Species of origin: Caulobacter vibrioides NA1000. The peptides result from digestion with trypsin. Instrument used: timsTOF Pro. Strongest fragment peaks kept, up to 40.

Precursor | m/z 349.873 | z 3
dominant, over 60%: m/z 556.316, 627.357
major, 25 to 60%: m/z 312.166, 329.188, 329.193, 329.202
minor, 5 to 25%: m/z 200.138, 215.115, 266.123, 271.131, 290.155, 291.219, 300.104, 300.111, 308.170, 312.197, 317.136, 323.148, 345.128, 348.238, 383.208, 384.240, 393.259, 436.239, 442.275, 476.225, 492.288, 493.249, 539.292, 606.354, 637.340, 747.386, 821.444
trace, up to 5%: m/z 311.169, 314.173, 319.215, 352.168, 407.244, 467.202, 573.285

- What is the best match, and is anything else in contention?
  ILGHANLPGR
ID confidence: firm

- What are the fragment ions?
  {"y_3": 329.193, "y_4": 442.275, "y_5": 556.316, "y_6": 627.357, "y_8": 821.444, "b_5": 492.288, "y_2-NH3": 215.115, "y_3-NH3": 312.166, "y_5-NH3": 539.292, "y_7-NH3": 747.386, "GHA internal": 266.123, "LGH internal": 308.170, "HAN internal": 323.148}

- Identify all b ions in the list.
  b5.

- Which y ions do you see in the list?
  y3, y4, y5, y6 and y8.